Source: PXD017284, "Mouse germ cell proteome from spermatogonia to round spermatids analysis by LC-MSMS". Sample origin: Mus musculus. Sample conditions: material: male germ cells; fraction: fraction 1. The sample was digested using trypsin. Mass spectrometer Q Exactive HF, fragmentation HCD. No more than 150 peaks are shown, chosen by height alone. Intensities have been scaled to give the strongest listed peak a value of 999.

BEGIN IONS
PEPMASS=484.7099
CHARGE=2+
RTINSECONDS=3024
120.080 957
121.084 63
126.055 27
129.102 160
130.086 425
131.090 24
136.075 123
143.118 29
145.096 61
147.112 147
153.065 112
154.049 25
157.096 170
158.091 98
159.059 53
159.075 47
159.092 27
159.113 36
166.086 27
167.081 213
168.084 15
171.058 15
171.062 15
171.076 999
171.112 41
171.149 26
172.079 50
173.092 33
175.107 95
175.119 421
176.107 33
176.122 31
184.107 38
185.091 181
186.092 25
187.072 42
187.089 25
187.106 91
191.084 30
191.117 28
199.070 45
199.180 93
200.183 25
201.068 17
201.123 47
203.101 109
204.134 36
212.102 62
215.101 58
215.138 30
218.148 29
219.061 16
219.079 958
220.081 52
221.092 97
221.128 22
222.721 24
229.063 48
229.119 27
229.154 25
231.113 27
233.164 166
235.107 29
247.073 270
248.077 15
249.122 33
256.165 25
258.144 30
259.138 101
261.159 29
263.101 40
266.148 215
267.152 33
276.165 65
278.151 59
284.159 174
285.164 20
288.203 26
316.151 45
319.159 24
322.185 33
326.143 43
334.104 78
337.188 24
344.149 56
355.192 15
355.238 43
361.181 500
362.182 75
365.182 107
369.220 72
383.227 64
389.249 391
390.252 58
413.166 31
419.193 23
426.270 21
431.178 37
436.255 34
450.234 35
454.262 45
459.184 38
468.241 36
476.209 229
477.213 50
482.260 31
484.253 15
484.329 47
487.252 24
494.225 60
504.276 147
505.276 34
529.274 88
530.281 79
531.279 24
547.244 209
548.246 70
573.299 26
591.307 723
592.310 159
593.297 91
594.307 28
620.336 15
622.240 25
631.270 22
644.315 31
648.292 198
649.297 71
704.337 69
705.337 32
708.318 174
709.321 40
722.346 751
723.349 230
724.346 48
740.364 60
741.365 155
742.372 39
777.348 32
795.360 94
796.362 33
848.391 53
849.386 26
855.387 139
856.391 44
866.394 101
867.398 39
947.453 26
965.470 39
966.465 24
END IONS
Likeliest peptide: DMMSDLTR, probability 0.99
Mods: none
Formula: C37H65N11O15S2
Calculated monoisotopic mass: 967.4103 Da
Intensity explained: 33%
Cleavages seen: 6 of 7
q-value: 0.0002
Taxon: Mus musculus
Neutral mass: 967.405 Da
Residues the ladder does not order: D1-M2
Explained peaks: 158.091: y1-NH3 | 175.119: y1 | 176.122: y1 13C | 219.079: a2 | 220.081: a2 13C | 229.063: b2-H2O | 247.073: b2 | 248.077: b2 13C | 259.138: y2-NH3 | 276.165: y2 | 316.151: internal SDL | 334.104: internal MSD | 389.249: y3 | 390.252: y3 13C | 487.252: y4-NH3 | 504.276: y4 | 505.276: y4 13C | 573.299: y5-H2O | 591.307: y5 | 592.310: y5 13C | 704.337: y6-H2O | 705.337: y6-H2O 13C | 722.346: y6 | 723.349: y6 13C | 724.346: y6 13C2
Further peaks fit a co-eluting peptide: TTPSVVAFTADGER, charge 3, m/z 484.24; its peaks: 203.101: b2 | 361.181: y3 | 476.209: y4 | 547.244: y5 | 648.292: y6 | 795.360: y7 | 866.394: y8 | 965.470: y9